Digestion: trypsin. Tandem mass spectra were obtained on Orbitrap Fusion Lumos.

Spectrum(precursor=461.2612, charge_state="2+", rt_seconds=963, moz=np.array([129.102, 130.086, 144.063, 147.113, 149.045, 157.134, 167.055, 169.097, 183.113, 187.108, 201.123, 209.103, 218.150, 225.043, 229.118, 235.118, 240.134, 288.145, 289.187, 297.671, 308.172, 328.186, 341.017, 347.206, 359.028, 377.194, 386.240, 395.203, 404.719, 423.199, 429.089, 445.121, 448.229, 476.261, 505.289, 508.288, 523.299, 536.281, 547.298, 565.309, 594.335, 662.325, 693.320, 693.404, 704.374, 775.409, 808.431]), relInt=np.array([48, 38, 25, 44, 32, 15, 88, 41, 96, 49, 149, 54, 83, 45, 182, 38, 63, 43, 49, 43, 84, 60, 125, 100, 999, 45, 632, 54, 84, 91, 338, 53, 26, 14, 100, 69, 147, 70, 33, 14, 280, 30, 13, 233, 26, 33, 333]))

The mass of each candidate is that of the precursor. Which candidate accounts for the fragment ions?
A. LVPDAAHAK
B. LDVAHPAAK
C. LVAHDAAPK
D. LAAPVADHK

Option B: LDVAHPAAK.

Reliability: very high, 99%
Peak labels:
ion	m/z
y1	147.113
y2	218.150
y3	289.187
y4	386.240
y5	523.299
y6	594.335
y6^2+	297.671
y7	693.404
y7^2+	347.206
y8	808.431
y8^2+	404.719
b2	229.118
b3	328.186
b5	536.281
b7	704.374
b8	775.409
y1-18	129.102
y1-17	130.086
a2	201.123
a5	508.288
int. PA	169.097
int. AH	209.103
int. HP	235.118
int. PAA	240.134
int. VAH	308.172
int. AHPA	377.194
int. DVAH	423.199